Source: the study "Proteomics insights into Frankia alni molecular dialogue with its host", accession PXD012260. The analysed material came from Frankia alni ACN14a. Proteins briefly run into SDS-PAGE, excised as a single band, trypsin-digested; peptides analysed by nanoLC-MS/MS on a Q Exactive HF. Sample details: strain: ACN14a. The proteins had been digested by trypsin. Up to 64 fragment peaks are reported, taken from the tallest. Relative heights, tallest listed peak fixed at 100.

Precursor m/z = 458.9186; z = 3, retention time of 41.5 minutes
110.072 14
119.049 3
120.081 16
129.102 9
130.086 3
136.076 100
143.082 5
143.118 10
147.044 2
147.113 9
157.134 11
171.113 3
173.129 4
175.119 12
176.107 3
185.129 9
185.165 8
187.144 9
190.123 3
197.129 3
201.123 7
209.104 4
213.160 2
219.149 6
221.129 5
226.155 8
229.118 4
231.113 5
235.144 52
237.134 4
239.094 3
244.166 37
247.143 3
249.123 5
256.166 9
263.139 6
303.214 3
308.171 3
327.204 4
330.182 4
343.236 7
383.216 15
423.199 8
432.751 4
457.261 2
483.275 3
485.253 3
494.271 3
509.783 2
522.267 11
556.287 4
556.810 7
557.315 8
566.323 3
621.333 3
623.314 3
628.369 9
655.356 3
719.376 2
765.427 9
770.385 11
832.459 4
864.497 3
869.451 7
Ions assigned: y1 at 147.113, y2 at 244.166, y3 at 343.236, y6 at 628.369, y7 at 765.427, y7 2+ at 383.216, y8 at 864.497, y8 2+ at 432.751, y9 2+ at 483.275, y10 2+ at 556.810, b2 at 263.139, y1-H2O at 129.102, y1-NH3 at 130.086, y2-H2O at 226.155, a2 at 235.144, int(AV-CO) at 143.118, int(AV) at 171.113, int(TV-CO) at 173.129, int(VP) at 197.129, int(TV) at 201.123, int(HA) at 209.104, int(VF-CO) at 219.149, int(FT-CO) at 221.129, int(FT-H2O) at 231.113, int(VH) at 237.134, int(VF) at 247.143, int(FT) at 249.123, int(VHA) at 308.171, int(HAVD) at 423.199, int(FTVH) at 485.253, imm. H at 110.072, imm. F at 120.081, imm. Y at 136.076, y10 2+ isotope at 557.315
Best candidate: YVFTVHAVDVPK (confidence 0.99)
Modifications: none | Formula: C66H99N15O17 | Calculated monoisotopic mass: 1373.7343 Da | Explained intensity: 72% | Protein's organism: Frankia alni